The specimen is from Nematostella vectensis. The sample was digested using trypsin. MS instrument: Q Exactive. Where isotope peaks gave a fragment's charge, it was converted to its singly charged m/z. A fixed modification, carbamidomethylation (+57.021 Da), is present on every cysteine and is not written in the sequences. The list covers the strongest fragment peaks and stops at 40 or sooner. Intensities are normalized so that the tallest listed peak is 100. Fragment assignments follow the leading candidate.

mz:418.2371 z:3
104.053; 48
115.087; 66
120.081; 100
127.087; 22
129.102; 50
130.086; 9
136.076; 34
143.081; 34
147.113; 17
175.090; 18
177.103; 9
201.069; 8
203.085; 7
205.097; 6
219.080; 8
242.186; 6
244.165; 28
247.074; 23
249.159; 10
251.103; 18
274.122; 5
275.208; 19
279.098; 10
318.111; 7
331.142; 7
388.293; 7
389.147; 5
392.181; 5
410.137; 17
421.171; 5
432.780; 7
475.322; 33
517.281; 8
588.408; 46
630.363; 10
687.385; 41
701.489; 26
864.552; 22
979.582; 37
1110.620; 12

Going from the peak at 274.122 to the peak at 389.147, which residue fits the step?
gap=115.025; residue=aspartate (D); residue mass=115.027

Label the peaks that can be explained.
| m/z | ion |
|---|---|
| 147.113 | y1+ +K |
| 275.208 | y2+ +K |
| 388.293 | y3+ +I |
| 475.322 | y4+ +S |
| 588.408 | y5+ +L |
| 701.489 | y6+ +I |
| 864.552 | y7+ +Y |
| 432.780 | y7++ |
| 979.582 | y8+ +D |
| 1110.620 | y9+ +M |
| 143.081 | b2+ +AA |
| 274.122 | b3+ +M |
| 389.147 | b4+ +D |
| 129.102 | y1-H2O+ |
| 130.086 | y1-NH3+ |
| 115.087 | a2+ |
| 175.090 | internal-AM-CO |
| 203.085 | internal-AM |
| 219.080 | internal-MD-CO |
| 242.186 | internal-IK |
| 247.074 | internal-MD |
| 251.103 | internal-DY-CO |
| 279.098 | internal-DY |
| 318.111 | internal-AMD |
| 392.181 | internal-DYI |
| 410.137 | internal-MDY |
| 104.053 | immonium M |
| 136.076 | immonium Y |

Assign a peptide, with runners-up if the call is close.
AAMDYILSIKK (high)

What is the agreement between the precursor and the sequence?
The m/z should be 418.2372 in theory, so the error is -0.2 ppm.

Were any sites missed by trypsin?
1, on the C-terminal side of K10.

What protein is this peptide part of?
TCTP domain-containing protein (NEMVEDRAFT_v1g132059, A7SUA9), residues 80 to 90.